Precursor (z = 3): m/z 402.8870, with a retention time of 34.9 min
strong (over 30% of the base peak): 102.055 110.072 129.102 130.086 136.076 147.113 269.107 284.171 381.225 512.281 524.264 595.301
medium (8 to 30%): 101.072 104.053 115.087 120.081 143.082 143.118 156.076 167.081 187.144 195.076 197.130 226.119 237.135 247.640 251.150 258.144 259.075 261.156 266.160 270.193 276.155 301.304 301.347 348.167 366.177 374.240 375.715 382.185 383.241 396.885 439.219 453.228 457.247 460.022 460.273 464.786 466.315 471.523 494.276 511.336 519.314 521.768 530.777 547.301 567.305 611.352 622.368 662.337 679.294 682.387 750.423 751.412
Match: QLRIQEYEK
Conf.: very strong
Other possibilities: none in contention
Chemical formula: C53H87N15O17
Calculated monoisotopic mass: 1205.6404 Da
Explained intensity: 42%
Bonds covered: 4 of 8
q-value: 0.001
Neutral mass: 1205.639 Da
Specificity: one end was not made by the enzyme
Order not fixed by the main ion series: Q1-I4, Q5-E6
Assigned peaks: 101.072 = a1, 102.055 = imm(E), 129.102 = y1-18, 130.086 = y1-17, 136.076 = imm(Y), 147.113 = y1, 258.144 = y2-18, 276.155 = y2, 375.715 = b6-18^2, 381.225 = b3-17, 396.885 = precursor-18^3, 439.219 = y3, 457.247 = b7-18^2, 511.336 = b4, 521.768 = b8-18^2, 530.777 = b8^2, 622.368 = b5-17, 679.294 = y5-17, 750.423 = b6-18, 751.412 = b6-17

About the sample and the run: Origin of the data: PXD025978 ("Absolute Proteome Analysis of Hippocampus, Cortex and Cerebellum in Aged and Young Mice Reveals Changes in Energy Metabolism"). Organism: Mus musculus. Conditions of this sample: strain: C57BL/10J; extract: SDS lysate, MED FASP LysC and trypsin digest. Enzyme: trypsin. The instrument was Q Exactive HF, and the fragmentation method was HCD.